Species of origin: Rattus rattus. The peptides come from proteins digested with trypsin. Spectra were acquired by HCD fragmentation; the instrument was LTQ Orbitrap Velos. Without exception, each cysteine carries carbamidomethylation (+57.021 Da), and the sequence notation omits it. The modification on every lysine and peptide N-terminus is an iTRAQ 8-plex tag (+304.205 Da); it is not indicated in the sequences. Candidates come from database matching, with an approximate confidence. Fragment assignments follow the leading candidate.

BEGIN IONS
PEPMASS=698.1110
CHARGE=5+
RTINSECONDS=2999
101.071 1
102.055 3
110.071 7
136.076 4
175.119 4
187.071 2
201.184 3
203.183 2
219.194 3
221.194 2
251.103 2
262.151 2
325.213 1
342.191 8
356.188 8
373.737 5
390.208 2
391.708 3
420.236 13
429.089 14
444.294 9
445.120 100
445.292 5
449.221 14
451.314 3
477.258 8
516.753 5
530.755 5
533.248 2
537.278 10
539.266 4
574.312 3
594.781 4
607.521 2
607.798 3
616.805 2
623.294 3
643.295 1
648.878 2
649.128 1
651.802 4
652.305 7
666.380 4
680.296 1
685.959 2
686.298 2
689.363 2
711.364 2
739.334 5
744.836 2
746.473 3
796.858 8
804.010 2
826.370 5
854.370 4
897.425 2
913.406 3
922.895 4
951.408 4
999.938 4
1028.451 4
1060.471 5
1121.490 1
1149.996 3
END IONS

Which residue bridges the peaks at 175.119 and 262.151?
Measured gap 87.032 versus residue mass 87.032: a match to serine (S).

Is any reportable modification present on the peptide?
No modification to report.

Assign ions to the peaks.
101.071 Q immonium | 102.055 E immonium | 110.071 H immonium | 136.076 Y immonium | 175.119 y1 | 187.071 internal AD | 262.151 y2 | 356.188 b4²⁺ | 390.208 y3 | 391.708 b5²⁺ | 420.236 b1 | 449.221 b6²⁺ | 477.258 b2 | 530.755 b7²⁺ | 537.278 y4 | 574.312 b3 | 594.781 b8²⁺ | 623.294 b9²⁺ | 643.295 b10-NH3²⁺ | 651.802 b10²⁺ | 652.305 y5 | 685.959 y19³⁺ | 686.298 y19³⁺ 13C | 711.364 b4 | 739.334 y6 | 744.836 b12²⁺ | 796.858 y14²⁺ | 826.370 y7 | 854.370 y15²⁺ | 897.425 b6 | 913.406 y8 | 922.895 y16²⁺ | 951.408 y17²⁺ | 999.938 y18²⁺ | 1028.451 y19²⁺ | 1121.490 y21²⁺ | 1149.996 y22²⁺

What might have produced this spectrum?
DGPHADYQGGEGPGHDFRGGDFSSSDFQSR [0.99]

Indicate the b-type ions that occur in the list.
b1, b2, b3, b4, b5, b6, b7, b8, b9, b10 and b12.

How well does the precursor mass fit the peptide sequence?
The m/z should be 698.1113 in theory, so the error is -0.4 ppm.